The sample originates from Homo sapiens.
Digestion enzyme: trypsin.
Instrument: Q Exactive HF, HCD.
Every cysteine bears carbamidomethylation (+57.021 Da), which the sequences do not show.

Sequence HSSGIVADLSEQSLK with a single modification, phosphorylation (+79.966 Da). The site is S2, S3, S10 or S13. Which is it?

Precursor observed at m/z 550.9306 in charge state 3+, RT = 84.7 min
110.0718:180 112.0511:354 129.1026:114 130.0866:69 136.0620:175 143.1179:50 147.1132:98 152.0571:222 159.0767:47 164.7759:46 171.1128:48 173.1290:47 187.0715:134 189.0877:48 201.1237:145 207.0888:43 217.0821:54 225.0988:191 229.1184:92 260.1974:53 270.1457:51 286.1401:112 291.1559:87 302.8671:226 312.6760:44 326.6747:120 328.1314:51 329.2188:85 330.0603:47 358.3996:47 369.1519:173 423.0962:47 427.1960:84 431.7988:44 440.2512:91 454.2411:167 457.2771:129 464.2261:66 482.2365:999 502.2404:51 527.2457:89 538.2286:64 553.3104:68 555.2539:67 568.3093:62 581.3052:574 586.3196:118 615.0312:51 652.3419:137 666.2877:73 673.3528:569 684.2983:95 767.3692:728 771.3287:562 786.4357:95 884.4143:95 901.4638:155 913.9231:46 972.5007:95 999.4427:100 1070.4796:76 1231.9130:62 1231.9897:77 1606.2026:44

Modification at S13 explains y3+ at 427.1960, y4+ at 555.2539 and y5+ at 684.2983; modification at S10 does not. Evidence: b5+ at 482.2365, b6+ at 581.3052 and b8+ at 767.3692. Fits S13. Does not fit S3. The ion evidence from b5+ at 482.2365, b6+ at 581.3052 and b8+ at 767.3692 matches a modified S13 and not a modification on S2. With the modification at S13, the peptide reads HSSGIVADLSEQS[Phospho]LK.

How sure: confident
Ion assignments: [(110.0718, "immonium H"), (129.1026, "y1-H2O+"), (130.0866, "y1-NH3+"), (143.1179, "internal-GI-CO"), (147.1132, "y1+"), (159.0767, "internal-AD-CO"), (171.1128, "internal-GI"), (173.1290, "internal-LS-CO"), (187.0715, "internal-AD"), (189.0877, "internal-SE-CO"), (201.1237, "internal-LS"), (207.0888, "b2-H2O+"), (217.0821, "internal-SE"), (225.0988, "b2+"), (229.1184, "internal-DL"), (260.1974, "y2+"), (286.1401, "internal-VAD"), (291.1559, "b6++"), (326.6747, "b7++"), (329.2188, "y3-H3PO4+"), (369.1519, "b4+"), (427.1960, "y3+"), (454.2411, "a5+"), (457.2771, "y4-H3PO4+"), (464.2261, "b5-H2O+"), (482.2365, "b5+"), (538.2286, "y4-NH3+"), (553.3104, "a6+"), (555.2539, "y4+"), (581.3052, "b6+"), (586.3196, "y5-H3PO4+"), (652.3419, "b7+"), (666.2877, "y5-H2O+"), (673.3528, "y6-H3PO4+"), (684.2983, "y5+"), (767.3692, "b8+"), (771.3287, "y6+"), (786.4357, "y7-H3PO4+"), (884.4143, "y7+"), (901.4638, "y8-H3PO4+"), (972.5007, "y9-H3PO4+"), (999.4427, "y8+"), (1070.4796, "y9+")]